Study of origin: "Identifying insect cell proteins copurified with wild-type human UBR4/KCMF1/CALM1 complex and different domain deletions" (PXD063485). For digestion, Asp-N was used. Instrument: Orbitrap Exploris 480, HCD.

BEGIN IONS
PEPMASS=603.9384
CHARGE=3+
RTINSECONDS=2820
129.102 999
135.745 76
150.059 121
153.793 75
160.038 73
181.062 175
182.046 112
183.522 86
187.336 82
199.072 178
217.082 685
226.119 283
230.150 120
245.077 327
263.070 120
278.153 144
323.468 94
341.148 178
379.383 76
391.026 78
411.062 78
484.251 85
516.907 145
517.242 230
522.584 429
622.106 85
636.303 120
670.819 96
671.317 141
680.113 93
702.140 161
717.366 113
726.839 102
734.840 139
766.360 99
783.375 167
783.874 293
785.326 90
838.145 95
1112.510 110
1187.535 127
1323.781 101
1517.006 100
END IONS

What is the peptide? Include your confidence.
DEPQDLSC(+57.02)TKDAATKM, secure, 99%

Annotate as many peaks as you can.
217.082 is a2; 522.584 is y14^3; 245.077 is b2; 783.874 is y14^2 iso1; 341.148 is internal PQD; 783.375 is y14^2; 278.153 is y2; 671.317 is y12^2 iso1; 734.840 is y13^2; 150.059 is y1; 636.303 is y6; 1112.510 is y10; 670.819 is y12^2; 785.326 is b7